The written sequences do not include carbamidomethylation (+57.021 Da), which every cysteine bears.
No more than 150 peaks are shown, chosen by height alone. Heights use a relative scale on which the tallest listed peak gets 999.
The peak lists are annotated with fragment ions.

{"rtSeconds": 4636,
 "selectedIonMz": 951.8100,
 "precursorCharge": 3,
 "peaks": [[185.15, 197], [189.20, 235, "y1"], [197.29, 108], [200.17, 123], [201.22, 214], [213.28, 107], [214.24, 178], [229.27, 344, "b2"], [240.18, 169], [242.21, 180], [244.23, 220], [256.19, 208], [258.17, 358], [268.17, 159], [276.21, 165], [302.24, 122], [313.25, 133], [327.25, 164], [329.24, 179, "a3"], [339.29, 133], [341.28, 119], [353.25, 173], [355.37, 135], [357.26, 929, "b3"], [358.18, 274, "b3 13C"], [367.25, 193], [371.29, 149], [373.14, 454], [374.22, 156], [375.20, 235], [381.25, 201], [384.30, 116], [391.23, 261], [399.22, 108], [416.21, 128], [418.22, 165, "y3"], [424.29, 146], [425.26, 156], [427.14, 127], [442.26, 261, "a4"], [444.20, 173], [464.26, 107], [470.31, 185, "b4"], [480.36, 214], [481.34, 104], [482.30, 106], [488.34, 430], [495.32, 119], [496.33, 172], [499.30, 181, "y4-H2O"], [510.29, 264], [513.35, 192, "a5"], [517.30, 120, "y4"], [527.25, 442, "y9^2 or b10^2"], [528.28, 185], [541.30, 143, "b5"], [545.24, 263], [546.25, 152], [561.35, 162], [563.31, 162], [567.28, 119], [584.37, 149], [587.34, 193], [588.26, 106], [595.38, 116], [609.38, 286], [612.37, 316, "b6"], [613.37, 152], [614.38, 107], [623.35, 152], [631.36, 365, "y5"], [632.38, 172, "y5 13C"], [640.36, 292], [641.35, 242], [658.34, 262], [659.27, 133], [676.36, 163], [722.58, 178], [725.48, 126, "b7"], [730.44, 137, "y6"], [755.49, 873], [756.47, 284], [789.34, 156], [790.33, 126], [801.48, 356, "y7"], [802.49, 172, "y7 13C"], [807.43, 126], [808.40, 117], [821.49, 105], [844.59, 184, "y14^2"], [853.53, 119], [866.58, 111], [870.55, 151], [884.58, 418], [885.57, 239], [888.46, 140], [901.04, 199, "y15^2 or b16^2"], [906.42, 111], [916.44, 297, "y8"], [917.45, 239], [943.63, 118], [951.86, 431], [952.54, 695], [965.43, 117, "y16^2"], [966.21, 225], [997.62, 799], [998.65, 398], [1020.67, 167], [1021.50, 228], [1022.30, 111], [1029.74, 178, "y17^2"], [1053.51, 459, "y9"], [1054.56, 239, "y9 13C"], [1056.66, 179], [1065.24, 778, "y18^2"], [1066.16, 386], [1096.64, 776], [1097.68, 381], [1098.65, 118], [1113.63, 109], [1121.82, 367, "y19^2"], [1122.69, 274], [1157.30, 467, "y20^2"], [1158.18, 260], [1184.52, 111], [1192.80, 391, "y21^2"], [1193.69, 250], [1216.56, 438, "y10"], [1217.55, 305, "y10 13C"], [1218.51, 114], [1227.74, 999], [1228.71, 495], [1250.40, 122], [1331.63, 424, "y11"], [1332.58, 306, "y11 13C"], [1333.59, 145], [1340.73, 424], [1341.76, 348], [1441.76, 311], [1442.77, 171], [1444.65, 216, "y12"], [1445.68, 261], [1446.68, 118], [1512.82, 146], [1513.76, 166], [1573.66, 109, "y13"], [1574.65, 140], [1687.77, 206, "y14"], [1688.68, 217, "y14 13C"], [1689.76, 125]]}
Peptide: VEQIAAIAQELNELDYHDAVNVNDR(+14.02), probability 75%; or VEQIAAIAQELNELDYHDAVNVND(+14.02)R, probability 15%
Localization is not certain.
Protein: Alpha-actinin-2 (ACTN2, P35609)
Position in protein: 458-482
Species: Homo sapiens
Precursor neutral mass: 2852.408 Da

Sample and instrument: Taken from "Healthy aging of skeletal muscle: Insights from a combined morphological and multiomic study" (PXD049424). Biological source: Homo sapiens. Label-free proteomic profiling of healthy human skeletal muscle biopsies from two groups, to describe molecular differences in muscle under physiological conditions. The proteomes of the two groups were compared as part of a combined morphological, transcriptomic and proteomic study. Recorded for this sample: material: skeletal muscle biopsy; clinical group: healthy (no neuromuscular disorder); extract: whole tissue protein lysate, tryptic digest. The digest was prepared with trypsin. The fragmentation method was HCD, and the measurements were made on Orbitrap Fusion Lumos. Fragment tolerance: 0.5 m/z.